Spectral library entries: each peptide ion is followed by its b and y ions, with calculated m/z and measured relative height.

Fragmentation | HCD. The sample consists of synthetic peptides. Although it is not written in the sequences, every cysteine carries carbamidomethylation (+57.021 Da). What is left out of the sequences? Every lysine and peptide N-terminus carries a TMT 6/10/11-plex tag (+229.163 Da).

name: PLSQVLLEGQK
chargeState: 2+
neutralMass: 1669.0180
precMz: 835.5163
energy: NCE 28
MZ: [327.22,376.28,440.31,504.33,527.34,561.36,655.40,690.40,754.47,803.48,867.55,916.57,980.63,1015.63,1109.68,1143.69,1166.70,1230.73,1294.76,1343.81]
ab: [20,519,559,130,370,999,460,490,609,519,509,470,290,220,330,120,40,200,70,40]
assignment: ["b1","y1","b2","y2","b3","y3","b4","y4","b5","y5","b6","y6","b7","y7","b8","y8","b9","y9","b10","y10"]

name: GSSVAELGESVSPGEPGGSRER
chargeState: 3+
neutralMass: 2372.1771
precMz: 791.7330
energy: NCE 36
MZ: [175.12,287.19,302.66,304.16,374.22,379.70,444.22,461.26,472.73,521.26,560.32,564.77,604.32,614.31,631.36,657.82,722.34,750.86,758.39,760.40,807.40,871.92,873.49,887.43,907.44,930.51,944.45,956.97,1000.49,1035.52,1041.51,1044.00,1059.55,1100.04,1128.54,1146.58,1227.61,1245.65,1314.64,1332.68,1500.70,1615.80]
ab: [200,36,18,36,36,926,18,73,18,418,236,254,18,73,291,291,36,54,291,999,236,36,345,18,73,218,54,36,54,36,309,36,291,164,345,236,109,91,73,145,18,73]
assignment: ["y1","b1","y5^2","y2","b2","y7^2","y8^2","b3","y9^2","y10^2","b4","y11^2","y5","y12^2","b5","y13^2","y14^2","y15^2","y7","b6","y16^2","y17^2","b7","y8","y18^2","b8","y9","y19^2","y20^2","b20^2","y10","y21^2","b9","b21^2","y11","b10","y12","b11","y13","b12","y15","b15"]

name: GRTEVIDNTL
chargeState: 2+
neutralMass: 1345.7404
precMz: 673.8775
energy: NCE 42
MZ: [132.10,233.15,287.19,386.73,443.27,500.78,557.81,608.33,673.38,674.37,772.45,885.54,1000.56,1114.61]
ab: [80,130,20,190,120,999,200,30,130,260,80,30,110,40]
assignment: ["y1","y2","b1","b5^2","b6^2","b7^2","b8^2","b9^2","b4","y6","b5","b6","b7","b8"]